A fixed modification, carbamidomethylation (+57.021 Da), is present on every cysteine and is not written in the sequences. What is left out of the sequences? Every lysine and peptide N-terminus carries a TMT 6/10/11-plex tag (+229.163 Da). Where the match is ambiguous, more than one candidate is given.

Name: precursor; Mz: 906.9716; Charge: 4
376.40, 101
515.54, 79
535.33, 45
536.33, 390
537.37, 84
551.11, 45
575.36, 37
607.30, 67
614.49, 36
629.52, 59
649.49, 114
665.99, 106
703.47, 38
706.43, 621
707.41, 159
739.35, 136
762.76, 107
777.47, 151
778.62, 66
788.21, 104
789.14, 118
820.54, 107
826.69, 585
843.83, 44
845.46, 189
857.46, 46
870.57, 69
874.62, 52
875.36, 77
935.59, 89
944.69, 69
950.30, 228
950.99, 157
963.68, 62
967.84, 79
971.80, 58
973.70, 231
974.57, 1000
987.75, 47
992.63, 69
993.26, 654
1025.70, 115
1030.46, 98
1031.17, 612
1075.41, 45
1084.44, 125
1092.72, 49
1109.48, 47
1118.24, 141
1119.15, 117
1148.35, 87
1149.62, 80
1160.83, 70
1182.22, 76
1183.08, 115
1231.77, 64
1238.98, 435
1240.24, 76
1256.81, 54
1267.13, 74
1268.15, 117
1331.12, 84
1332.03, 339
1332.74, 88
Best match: ALCDEGGVSLVM[+15.9949]VDEGKQLGEWAGLCK
Confidence in the match: 0.99
Next best: none
Modifications: oxidation on M12; Theoretical neutral mass: 3623.8606 Da; Intensity explained: 39%; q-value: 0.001; Protein: 40S ribosomal protein S12 (PECAL_4P03370, A0A8J2SJQ7); Protein positions: 80-106; Species: Pelagomonas calceolata; Observed mass: 3623.857 Da
Peak labels: [(376.40, "y1"), (536.33, "y2"), (649.49, "y3"), (706.43, "y4"), (777.47, "y5"), (963.68, "y6"), (1092.72, "y7"), (1149.62, "y8"), (575.36, "y8(2+)"), (874.62, "y11(2+)"), (967.84, "y13(2+)"), (1148.35, "y16(2+)"), (875.36, "b6"), (1231.77, "b10"), (665.99, "b11(2+)"), (739.35, "b12(2+)"), (789.14, "b13(2+)"), (1118.24, "b17(2+)"), (1182.22, "b18(2+)"), (1238.98, "b19(2+)"), (1267.13, "b20(2+)"), (1332.03, "b21(2+)"), (857.46, "b6-H2O"), (537.37, "y2 iso1"), (707.41, "y4 iso1"), (778.62, "y5 iso1")]

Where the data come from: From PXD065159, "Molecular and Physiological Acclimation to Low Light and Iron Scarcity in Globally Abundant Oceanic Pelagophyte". The sample analysed here came from Pelagomonas calceolata. The peptides result from digestion with trypsin. Acquired on LTQ Orbitrap Velos with CID. Fragment masses are of low resolution, good to about 0.5 m/z.